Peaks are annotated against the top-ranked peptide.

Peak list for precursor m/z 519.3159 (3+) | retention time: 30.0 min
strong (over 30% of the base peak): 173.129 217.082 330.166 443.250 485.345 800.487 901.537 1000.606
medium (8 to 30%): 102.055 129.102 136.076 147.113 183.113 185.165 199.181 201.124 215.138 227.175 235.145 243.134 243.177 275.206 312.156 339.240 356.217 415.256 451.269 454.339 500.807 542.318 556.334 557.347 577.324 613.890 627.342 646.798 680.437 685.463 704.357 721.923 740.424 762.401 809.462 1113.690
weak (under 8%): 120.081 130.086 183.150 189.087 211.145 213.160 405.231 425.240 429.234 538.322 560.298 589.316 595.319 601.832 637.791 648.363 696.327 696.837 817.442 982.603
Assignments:
147.113,y1
275.206,y2
485.345,y4
243.177,y4 2+
685.463,y6
800.487,y7
901.537,y8
451.269,y8 2+
1000.606,y9
500.807,y9 2+
1113.690,y10
557.347,y10 2+
613.890,y11 2+
721.923,y13 2+
201.124,b2
330.166,b3
443.250,b4
556.334,b5
129.102,y1-H2O
130.086,y1-NH3
982.603,y9-H2O
183.113,b2-H2O
312.156,b3-H2O
425.240,b4-H2O
538.322,b5-H2O
173.129,a2
415.256,a4
183.150,internal IP-CO
185.165,internal IV-CO
189.087,internal SE-CO
199.181,internal LI-CO
211.145,internal IP
213.160,internal IV
215.138,internal EL-CO
217.082,internal SE
227.175,internal LI
243.134,internal EL
339.240,internal PLK
356.217,internal ELI
429.234,internal IVTD
102.055,immonium E
Shortlist: {"LSELIVTDSIPLKK": "99%"}
PTMs: none; Intensity explained: 79%; Bond coverage: 11 of 13; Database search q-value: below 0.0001; From protein: ribose-phosphate diphosphokinase (Celly_1774, F0RBH5); Organism: Cellulophaga lytica; Neutral mass: 1554.926 Da

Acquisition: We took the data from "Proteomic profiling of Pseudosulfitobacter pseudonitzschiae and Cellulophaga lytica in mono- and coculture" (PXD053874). Species listed for the study: Cellulophaga lytica and Pseudosulfitobacter pseudonitzschiae. Recorded for this sample: material: cells from agar colonies; medium: RMAR agar (1.2% agar). Digestion was done with trypsin. Fragmentation by HCD; spectra measured on Orbitrap Exploris 480.